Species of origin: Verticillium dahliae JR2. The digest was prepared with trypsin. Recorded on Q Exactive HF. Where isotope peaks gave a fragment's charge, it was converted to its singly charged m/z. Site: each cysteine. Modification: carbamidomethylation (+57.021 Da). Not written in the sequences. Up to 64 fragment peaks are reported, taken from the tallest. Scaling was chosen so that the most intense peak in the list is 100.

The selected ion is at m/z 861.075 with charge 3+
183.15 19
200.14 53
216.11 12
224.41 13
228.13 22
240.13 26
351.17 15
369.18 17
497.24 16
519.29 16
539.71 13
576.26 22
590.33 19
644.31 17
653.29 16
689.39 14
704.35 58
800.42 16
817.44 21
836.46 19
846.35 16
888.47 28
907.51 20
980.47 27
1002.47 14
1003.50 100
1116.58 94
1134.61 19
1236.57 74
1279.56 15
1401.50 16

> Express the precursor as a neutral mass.
The neutral mass is 2580.203 Da, from (m/z − 1.00728) × 3.

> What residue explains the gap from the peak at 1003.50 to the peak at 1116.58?
Here the gap is 113.08, a match for leucine or isoleucine (L/I) with its residue mass of 113.08.

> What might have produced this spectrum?
[Gln->pyro-Glu]-QKEQFSDGVGYGWIDALKDNAEK
How sure: secure
Close rivals: nothing close

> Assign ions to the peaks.
240.13: b2
351.17: b3-18
369.18: b3
497.24: b4
576.26: y5
644.31: b5
704.35: y6
800.42: y7-17
817.44: y7
846.35: b7
888.47: y8
1002.47: b9
1003.50: y9
1116.58: y10
1279.56: b12

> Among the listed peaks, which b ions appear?
b2, b3, b4, b5, b7, b9 and b12.

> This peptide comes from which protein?
asparagine synthase (glutamine-hydrolyzing) (BJF96_g2587, A0A2J8E0F2), residues 491 to 513.

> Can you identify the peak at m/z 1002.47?
The ion observed at m/z 1002.47 is b9. It represents the first 9 residues (QKEQFSDGV), charge 1+.

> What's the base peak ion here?
The peak at m/z 1003.50 is y9: the last 9 residues (DALKDNAEK), charge 1+.